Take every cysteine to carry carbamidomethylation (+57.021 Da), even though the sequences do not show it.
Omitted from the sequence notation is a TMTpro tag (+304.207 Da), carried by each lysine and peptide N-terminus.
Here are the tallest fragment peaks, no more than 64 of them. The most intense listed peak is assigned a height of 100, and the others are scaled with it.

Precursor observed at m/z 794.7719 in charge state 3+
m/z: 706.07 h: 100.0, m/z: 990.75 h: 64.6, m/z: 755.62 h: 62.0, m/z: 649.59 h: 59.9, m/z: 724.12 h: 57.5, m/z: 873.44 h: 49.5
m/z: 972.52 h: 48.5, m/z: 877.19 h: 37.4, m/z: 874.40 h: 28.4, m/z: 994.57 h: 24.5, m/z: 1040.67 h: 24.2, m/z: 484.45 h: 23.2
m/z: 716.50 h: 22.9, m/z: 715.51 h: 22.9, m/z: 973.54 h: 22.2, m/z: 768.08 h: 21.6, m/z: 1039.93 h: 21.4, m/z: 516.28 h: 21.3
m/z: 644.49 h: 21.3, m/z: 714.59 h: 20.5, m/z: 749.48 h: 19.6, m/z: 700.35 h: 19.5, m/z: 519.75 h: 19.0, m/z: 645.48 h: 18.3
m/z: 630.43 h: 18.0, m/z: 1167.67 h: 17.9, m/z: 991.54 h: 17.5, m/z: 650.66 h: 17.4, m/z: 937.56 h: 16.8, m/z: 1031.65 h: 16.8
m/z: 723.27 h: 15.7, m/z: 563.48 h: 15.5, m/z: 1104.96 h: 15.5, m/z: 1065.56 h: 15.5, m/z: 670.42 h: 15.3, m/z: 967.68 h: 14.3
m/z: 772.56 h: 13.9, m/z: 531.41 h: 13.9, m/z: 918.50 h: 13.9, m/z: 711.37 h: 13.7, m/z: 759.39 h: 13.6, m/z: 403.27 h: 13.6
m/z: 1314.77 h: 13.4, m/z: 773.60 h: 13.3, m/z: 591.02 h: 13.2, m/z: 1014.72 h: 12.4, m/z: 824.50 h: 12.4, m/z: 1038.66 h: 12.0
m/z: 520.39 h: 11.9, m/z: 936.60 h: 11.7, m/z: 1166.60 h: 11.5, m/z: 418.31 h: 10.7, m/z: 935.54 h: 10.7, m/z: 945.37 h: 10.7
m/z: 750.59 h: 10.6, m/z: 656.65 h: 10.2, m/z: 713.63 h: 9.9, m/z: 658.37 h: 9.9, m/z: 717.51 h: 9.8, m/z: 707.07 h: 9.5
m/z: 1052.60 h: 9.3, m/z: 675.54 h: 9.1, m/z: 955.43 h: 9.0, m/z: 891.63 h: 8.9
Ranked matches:
#1 ILAFFAASDGIVNENLVER | confident
Modified residues: only the fixed ones
Formula: C102[13C]7H173N25[15N]2O32
Monoisotopic mass: 2381.2916 Da
Error: +1.0 ppm
Share of listed intensity explained: 47%
Backbone bonds with an ion: 12 of 18
Protein: Ribonucleoside-diphosphate reductase subunit M2 B (RRM2B, Q7LG56)
Position in protein: 92-110
Neutral mass: 2381.294 Da
Annotated peaks: 403.27 [y3], 516.28 [y4], 630.43 [y5], 759.39 [y6], 873.44 [y7], 972.52 [y8], 418.31 [b1], 531.41 [b2], 749.48 [b4], 967.68 [b6], 1038.66 [b7], 649.59 [b10^2], 706.07 [b11^2], 755.62 [b12^2], 877.19 [b14^2], 990.75 [b16^2], 955.43 [y8-NH3], 750.59 [b4+i], 874.40 [y7+i], 973.54 [y8+i]

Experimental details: This one is from Homo sapiens. Sample conditions: material: retina (macular punch inferior to fovea); mixed in multiplex: post-mortem interval 12 h and 18 h, 7 donors; fraction: high pH fraction 33% acetonitrile. enzyme=trypsin. Spectra were recorded on Orbitrap Eclipse using CID fragmentation. Fragment masses are of low resolution, good to about 0.5 m/z.